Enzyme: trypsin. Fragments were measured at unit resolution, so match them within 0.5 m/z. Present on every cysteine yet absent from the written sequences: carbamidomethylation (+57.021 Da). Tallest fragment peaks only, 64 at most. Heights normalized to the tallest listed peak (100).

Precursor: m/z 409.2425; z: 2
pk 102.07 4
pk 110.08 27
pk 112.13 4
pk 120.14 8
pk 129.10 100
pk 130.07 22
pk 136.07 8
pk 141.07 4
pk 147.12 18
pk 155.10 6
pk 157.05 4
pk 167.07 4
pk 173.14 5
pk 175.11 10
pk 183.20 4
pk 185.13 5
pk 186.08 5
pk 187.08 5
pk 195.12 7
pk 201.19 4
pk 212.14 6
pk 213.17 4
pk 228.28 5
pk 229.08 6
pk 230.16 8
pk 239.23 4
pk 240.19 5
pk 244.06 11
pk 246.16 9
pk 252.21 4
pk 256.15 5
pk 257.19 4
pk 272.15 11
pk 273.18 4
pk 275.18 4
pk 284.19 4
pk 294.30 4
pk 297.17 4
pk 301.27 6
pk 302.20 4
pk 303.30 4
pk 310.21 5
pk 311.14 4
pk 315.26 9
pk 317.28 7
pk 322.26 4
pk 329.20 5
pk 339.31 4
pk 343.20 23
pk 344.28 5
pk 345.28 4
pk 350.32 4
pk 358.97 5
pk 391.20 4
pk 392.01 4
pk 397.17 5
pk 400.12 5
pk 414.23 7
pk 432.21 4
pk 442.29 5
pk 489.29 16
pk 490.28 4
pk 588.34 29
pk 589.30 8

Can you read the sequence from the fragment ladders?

The precursor at m/z 409.2425 with charge 2+ has a neutral mass of 816.470 Da.

y ions, from the C-terminus, starting at water plus a proton (19.018):
y1 147.12: +128.10 = K/Q
y2 246.16: +99.04 = V
y3 317.28: +71.12 = A
y4 432.21: +114.93 = D
y5 489.29: +57.08 = G
y6 588.34: +99.05 = V
The gap from the last y ion to the whole peptide (MH+) is 229.14, which corresponds to possibly D + N, or K/Q + T (order not shown)

b ions, from the N-terminus, starting at a proton (1.007):
b2 230.16: +229.15 = possibly D + N, or K/Q + T (order not shown)
b3 329.20: +99.04 = V

Combined: [gap 229.15]VGDAV(K/Q). These steps give only the mass of each gap.

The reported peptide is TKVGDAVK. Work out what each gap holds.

229.15: TK, 229.143 by calculation
Peptide mass: 816.471 Da (calculated).

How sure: 0.99
Assigned peaks: 147.12 (y1), 246.16 (y2), 317.28 (y3), 432.21 (y4), 489.29 (y5), 588.34 (y6), 230.16 (b2), 329.20 (b3), 129.10 (y1-H2O), 414.23 (y4-H2O), 212.14 (b2-H2O), 301.27 (a3), 490.28 (y5 isotope), 589.30 (y6 isotope)